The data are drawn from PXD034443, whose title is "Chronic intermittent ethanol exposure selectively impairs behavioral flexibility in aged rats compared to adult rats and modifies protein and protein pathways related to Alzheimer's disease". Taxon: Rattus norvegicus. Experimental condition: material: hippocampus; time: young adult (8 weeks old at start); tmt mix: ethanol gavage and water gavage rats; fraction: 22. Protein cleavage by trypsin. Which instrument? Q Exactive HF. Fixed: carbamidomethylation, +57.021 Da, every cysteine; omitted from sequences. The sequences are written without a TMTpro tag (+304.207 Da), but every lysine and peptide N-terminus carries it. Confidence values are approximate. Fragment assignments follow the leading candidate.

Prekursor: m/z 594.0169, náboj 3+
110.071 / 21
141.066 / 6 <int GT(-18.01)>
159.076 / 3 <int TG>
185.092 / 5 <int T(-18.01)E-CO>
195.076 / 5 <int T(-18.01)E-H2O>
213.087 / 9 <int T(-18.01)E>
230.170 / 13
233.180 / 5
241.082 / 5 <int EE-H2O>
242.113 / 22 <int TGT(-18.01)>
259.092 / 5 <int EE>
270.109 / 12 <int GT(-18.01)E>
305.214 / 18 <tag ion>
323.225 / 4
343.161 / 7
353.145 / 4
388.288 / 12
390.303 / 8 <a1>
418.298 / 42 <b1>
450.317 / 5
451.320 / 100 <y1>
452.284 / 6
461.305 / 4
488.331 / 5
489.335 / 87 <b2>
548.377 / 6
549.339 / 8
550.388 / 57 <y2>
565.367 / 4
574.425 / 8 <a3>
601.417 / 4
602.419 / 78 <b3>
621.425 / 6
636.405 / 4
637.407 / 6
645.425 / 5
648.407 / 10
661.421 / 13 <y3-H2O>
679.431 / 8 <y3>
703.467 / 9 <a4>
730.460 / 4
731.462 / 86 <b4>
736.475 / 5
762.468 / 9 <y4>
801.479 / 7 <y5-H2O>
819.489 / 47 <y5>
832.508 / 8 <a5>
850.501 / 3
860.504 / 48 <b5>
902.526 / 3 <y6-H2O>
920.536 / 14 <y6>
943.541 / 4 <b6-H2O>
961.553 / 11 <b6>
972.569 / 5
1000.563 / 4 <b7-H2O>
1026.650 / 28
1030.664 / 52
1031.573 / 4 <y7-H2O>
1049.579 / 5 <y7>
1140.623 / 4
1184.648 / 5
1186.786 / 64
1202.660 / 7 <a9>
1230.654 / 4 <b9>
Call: LALEETGT(-18.01)EVK
Certainty: 0.85
Lower-ranked matches: -
Calculated monoisotopic mass: 1779.0275 Da
Mass error: +0.8 ppm
Explained intensity: 71%
Cleavages seen: 10 of 10
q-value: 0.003
Taxon: Rattus norvegicus
Precursor neutral mass: 1779.029 Da